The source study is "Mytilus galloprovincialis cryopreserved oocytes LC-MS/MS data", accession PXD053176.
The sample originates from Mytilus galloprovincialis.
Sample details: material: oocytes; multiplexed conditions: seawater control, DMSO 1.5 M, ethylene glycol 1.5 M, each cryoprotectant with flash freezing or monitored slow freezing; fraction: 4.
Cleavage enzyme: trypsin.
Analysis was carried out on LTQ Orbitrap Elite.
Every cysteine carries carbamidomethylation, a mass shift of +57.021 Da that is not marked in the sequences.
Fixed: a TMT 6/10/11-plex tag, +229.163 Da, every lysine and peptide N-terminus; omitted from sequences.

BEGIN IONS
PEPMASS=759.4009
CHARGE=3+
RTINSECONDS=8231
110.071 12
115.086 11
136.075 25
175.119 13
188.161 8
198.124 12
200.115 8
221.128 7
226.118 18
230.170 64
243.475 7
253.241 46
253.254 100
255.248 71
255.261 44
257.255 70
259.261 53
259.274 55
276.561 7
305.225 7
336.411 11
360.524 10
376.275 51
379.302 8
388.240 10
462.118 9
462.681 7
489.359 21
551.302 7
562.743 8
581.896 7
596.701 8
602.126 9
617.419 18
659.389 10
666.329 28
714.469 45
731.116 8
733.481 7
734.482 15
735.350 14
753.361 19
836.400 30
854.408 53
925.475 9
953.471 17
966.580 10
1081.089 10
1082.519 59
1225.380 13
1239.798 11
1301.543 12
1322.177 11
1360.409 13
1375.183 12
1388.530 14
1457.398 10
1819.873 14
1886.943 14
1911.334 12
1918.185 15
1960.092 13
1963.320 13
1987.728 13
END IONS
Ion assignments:
376.275 → y1 +K
489.359 → y2 +I
617.419 → y3 +Q
714.469 → y4 +P
388.240 → b2 +SA
551.302 → b3 +Y
666.329 → b4 +D
753.361 → b5 +S
854.408 → b6 +T
953.471 → b7 +V
1082.519 → b8 +E
735.350 → b5-18
836.400 → b6-18
136.075 → immonium Y
230.170 → tag ion
Call: SAYDSTVEVMSYPQIK - 0.99
Molecular formula: C96[13C]8H164N20[15N]2O32S | Mass error: -0.1 ppm | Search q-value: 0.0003 | Species: Mytilus galloprovincialis